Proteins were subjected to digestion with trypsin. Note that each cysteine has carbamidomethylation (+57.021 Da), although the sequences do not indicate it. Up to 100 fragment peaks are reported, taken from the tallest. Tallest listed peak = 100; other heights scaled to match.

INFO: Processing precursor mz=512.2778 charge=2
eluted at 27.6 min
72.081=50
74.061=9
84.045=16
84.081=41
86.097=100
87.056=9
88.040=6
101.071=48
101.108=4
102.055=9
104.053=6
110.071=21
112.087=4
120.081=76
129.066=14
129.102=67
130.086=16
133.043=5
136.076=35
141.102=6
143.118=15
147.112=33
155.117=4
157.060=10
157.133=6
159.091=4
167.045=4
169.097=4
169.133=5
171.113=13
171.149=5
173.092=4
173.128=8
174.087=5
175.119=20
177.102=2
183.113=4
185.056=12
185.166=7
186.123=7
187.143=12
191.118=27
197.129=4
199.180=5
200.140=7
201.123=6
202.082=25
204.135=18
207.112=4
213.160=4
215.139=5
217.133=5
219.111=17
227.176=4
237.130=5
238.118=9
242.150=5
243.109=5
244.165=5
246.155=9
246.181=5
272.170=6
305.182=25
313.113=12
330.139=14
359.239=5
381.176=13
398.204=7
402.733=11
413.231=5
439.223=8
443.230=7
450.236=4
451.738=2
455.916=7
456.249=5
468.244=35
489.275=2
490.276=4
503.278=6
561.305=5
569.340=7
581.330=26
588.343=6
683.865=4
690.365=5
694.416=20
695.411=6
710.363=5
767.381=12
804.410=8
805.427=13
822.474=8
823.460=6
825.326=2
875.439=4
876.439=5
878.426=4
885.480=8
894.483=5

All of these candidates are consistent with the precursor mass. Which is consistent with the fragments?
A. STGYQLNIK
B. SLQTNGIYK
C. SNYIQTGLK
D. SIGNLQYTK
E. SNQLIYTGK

Pick E, SNQLIYTGK. Totals of matched b and y ions: 2 for A, 2 for B, 3 for C, 2 for D and 10 for E.

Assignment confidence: near certain, 99%
Ion assignments: Imm-L/I at 86.097 | y1-18 at 129.102 | Imm-Q at 101.071 | Imm-K-17 at 84.081 | y4 at 468.244 | Imm-Y at 136.076 | y1 at 147.112 | y5 at 581.330 | b2 at 202.082 | y3 at 305.182 | y6 at 694.416 | y2 at 204.135 | y1-17 at 130.086 | Imm-Q-17 at 84.045 | b3 at 330.139 | b2-17 at 185.056 | b3-17 at 313.113 | y7-18^2+ at 402.733 | Imm-N at 87.056 | Imm-T at 74.061 | y7 at 822.474 | y2-18 at 186.123 | b4 at 443.230 | prec-18^2+ at 503.278 | a2 at 174.087 | Imm-K at 101.108 | y4-18 at 450.236